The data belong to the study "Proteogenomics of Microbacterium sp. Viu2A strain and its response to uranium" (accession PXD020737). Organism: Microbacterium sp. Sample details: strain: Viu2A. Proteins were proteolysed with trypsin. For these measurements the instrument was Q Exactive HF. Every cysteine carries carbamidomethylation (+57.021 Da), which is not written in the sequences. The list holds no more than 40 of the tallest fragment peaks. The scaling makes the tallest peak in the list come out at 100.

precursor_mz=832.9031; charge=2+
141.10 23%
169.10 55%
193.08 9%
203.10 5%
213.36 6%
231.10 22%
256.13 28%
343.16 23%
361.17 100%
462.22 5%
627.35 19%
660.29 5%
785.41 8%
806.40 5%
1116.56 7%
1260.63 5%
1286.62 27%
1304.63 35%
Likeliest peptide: TESTTSAKPAAASTPASS
Match probability: 90%
PTMs: none; Chemical formula: C67H113N19O30; Calculated monoisotopic mass: 1663.7901 Da; Share of listed intensity explained: 90%; Backbone bonds with an ion: 6 of 17; Precursor neutral mass: 1663.792 Da
Peaks accounted for:
y2	193.08
y4	361.17
y5	462.22
b2	231.10
b8	806.40
b12	1116.56
b14	1304.63
y4-H2O	343.16
b7-H2O	660.29
b14-H2O	1286.62
a2	203.10
internal PA-CO	141.10
internal PA	169.10
internal PAS	256.13